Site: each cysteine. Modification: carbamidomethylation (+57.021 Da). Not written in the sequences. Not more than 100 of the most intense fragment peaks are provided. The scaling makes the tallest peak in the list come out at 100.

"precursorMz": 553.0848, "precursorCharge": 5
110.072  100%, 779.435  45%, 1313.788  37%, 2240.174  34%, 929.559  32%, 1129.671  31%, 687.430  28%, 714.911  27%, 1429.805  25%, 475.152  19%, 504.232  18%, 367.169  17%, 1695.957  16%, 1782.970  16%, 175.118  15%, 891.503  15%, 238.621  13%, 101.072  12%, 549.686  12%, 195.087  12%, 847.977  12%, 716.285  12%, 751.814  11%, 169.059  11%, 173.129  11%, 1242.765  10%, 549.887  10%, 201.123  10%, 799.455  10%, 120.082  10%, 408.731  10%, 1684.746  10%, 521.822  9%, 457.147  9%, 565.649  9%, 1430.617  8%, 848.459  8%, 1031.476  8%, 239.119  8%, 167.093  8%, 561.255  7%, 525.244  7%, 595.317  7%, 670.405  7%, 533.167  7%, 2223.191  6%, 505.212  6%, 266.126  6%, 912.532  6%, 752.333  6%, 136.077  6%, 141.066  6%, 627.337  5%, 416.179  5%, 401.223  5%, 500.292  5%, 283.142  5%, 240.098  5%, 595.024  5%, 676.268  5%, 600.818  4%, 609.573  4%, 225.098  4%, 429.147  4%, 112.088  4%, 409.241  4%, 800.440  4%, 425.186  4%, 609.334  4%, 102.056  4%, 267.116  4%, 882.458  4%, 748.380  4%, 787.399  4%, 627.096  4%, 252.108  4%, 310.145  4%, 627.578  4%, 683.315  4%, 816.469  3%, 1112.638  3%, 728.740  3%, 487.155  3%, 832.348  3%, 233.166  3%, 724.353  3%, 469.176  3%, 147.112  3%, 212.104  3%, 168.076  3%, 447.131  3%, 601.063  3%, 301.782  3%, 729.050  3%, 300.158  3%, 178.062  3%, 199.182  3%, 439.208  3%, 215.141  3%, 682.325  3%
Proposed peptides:
1. QGAAGHGGGSSLSHEDALSLLEGLVSRR - 90%
Mods: none | Molecular formula: C114H189N39O41 | Calculated monoisotopic mass: 2760.3903 Da | Intensity explained: 68% | Bond coverage: 12 of 27 | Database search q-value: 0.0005 | Residues the ladder does not order: Q1-H6, G7-S13, G23-R27
Assigned peaks:
m/z 101.072: a1
m/z 102.056: immonium E
m/z 110.072: immonium H
m/z 112.088: immonium R-NH3
m/z 167.093: internal GH-CO
m/z 168.076: b2-H2O
m/z 169.059: b2-NH3
m/z 173.129: internal SL-CO
m/z 175.118: y1
m/z 195.087: internal GH
m/z 201.123: internal SL
m/z 225.098: internal SH
m/z 240.098: b3-NH3
m/z 252.108: internal GHG
m/z 266.126: internal AGH
m/z 300.158: internal DAL
m/z 367.169: b5-H2O
m/z 401.223: y3-NH3
m/z 408.731: y7^2
m/z 425.186: b11-H2O^2
m/z 500.292: y4-NH3
m/z 504.232: b6-H2O
m/z 505.212: b6-NH3
m/z 521.822: y9^2
m/z 525.244: b13-H2O^2
m/z 549.686: prec-NH3^5
m/z 549.887: prec-NH3^5 iso1
m/z 561.255: b7-H2O
m/z 565.649: y15^3
m/z 670.405: y6-NH3
m/z 676.268: b9-NH3
m/z 687.430: y6
m/z 714.911: y13^2
m/z 716.285: b16-NH3^2
m/z 751.814: b17-NH3^2
m/z 779.435: y14^2
m/z 799.455: y7-NH3
m/z 816.469: y7
m/z 847.977: y15^2
m/z 882.458: y16-H2O^2
m/z 912.532: y8-NH3
m/z 929.559: y8
m/z 1112.638: y10-NH3
m/z 1129.671: y10
m/z 1242.765: y11
m/z 1313.788: y12
m/z 1430.617: b16-H2O
m/z 2240.174: y22

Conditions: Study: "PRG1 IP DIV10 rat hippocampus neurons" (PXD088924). The sample was prepared from Rattus norvegicus. The digestion used trypsin. MS/MS acquired on Q Exactive HF-X. Fragment m/z values are singly charged equivalents where a charge could be assigned, and as recorded otherwise.